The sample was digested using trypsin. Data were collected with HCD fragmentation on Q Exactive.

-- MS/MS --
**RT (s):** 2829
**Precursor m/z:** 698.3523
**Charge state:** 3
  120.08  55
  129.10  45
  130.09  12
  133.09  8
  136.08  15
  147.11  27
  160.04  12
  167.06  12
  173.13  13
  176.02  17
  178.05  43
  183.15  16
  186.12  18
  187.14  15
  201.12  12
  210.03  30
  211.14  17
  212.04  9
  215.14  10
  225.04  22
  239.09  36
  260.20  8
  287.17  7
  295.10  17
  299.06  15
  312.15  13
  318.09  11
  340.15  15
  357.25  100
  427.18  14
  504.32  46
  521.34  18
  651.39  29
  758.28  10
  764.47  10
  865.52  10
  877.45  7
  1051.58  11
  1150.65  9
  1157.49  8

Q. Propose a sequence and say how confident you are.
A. [Gln->pyro-Glu]-QDLSDDTGKVDATLFFPLK (0.99)

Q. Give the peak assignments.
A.
y1 147.11
y2 260.20
y3 357.25
y4 504.32
y5 651.39
y6 764.47
y7 865.52
y9 1051.58
y10 1150.65
y16^2 877.45
b3 340.15
b4 427.18
b7 758.28
b11 1157.49
y1-H2O 129.10
y1-NH3 130.09
a3 312.15
int. LS-CO 173.13
int. PL-CO 183.15
int. GK 186.12
int. TL-CO 187.14
int. LS 201.12
int. PL 211.14
int. TL 215.14
int. TGK 287.17
int. SDD 318.09
imm(F) 120.08

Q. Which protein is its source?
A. VWFD domain-containing protein (A0A1I8H5S9), residues 1308 to 1326 (shared; other genes: 3).

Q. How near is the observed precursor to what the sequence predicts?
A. m/z (calc) = 698.3528; error = -0.7 ppm.

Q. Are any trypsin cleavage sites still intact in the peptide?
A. Missed sites: 1, after K9.

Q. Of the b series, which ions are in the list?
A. b3, b4, b7 and b11.